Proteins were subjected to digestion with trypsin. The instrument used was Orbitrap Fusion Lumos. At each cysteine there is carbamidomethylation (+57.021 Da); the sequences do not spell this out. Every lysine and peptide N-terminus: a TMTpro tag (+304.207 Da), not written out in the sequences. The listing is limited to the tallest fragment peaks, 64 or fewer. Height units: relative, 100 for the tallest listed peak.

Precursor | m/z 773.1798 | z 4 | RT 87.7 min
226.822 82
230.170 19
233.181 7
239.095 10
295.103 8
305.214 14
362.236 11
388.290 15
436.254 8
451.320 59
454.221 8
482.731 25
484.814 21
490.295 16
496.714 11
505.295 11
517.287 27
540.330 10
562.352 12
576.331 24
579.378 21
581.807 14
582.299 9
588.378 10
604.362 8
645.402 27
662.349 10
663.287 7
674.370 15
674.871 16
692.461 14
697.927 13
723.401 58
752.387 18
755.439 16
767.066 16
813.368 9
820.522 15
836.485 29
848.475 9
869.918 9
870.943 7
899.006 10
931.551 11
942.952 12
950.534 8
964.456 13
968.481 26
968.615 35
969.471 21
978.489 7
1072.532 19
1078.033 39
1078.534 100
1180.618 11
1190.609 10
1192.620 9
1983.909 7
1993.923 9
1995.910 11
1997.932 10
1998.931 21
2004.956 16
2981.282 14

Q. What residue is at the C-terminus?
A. Lysine, written K.

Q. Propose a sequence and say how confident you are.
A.
- AEAFLNTELTWDGIQQPLLGHK [99%]

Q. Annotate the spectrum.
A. 305.214 [tag ion]; 451.320 [y1]; 484.814 [y6^2]; 505.295 [b2]; 540.330 [y7-NH3^2]; 576.331 [b3]; 588.378 [y2]; 604.362 [y8-NH3^2]; 645.402 [y3]; 697.927 [y10^2]; 723.401 [b4]; 755.439 [y11^2]; 836.485 [b5]; 848.475 [y12^2]; 899.006 [y13^2]; 950.534 [b6]; 968.615 [y6]; 1180.618 [b8]

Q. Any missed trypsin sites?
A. No site was missed.

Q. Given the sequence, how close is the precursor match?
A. The calculated value is m/z 773.1783, and the resulting error is +1.9 ppm.

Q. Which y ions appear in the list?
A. y1, y2, y3, y6, y10, y11, y12 and y13.

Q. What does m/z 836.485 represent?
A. That peak, m/z 836.485, is b5: the first 5 residues (AEAFL), charge 1+.